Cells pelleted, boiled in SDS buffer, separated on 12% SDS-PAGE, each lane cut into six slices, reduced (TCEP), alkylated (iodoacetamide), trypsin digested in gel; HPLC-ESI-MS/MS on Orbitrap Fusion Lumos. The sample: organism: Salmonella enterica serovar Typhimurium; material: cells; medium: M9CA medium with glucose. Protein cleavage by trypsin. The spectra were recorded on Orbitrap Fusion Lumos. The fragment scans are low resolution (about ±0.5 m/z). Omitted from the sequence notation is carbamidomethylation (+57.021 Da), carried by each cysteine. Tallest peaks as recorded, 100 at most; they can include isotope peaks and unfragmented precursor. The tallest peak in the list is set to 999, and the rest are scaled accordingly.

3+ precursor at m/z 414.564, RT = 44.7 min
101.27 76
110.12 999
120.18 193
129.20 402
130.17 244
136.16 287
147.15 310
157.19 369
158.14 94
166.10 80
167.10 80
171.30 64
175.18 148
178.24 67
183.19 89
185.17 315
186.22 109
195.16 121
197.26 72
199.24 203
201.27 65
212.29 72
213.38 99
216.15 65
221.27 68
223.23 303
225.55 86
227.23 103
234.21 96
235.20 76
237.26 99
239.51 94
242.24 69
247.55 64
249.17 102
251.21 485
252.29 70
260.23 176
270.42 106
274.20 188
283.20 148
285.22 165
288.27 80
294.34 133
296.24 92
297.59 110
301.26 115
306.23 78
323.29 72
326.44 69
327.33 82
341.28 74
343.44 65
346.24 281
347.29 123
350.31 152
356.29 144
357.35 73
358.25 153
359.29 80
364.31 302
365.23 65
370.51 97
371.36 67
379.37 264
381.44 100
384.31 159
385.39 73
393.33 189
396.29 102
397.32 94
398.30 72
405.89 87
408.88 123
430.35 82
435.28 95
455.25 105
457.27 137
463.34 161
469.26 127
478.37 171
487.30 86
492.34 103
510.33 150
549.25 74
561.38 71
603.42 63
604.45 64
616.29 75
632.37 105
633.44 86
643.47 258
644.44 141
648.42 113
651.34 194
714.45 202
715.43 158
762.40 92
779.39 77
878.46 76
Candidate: HLLVQGHYFK (high)
Modifications: none | Molecular formula: C60H88N16O13 | Monoisotopic mass: 1240.6717 Da | Bonds covered: 8 of 9
Identified fragments:
147.15 → y1+
294.34 → y2+
457.27 → y3+
651.34 → y5+
326.44 → y5++
779.39 → y6+
878.46 → y7+
251.21 → b2+
364.31 → b3+
463.34 → b4+
296.24 → b5++
648.42 → b6+
393.33 → b7++
129.20 → y1-H2O+
346.24 → b3-H2O+
223.23 → a2+
408.88 → prec-H2O+++
110.12 → H immonium
120.18 → F immonium
136.16 → Y immonium
365.23 → b3+ 13C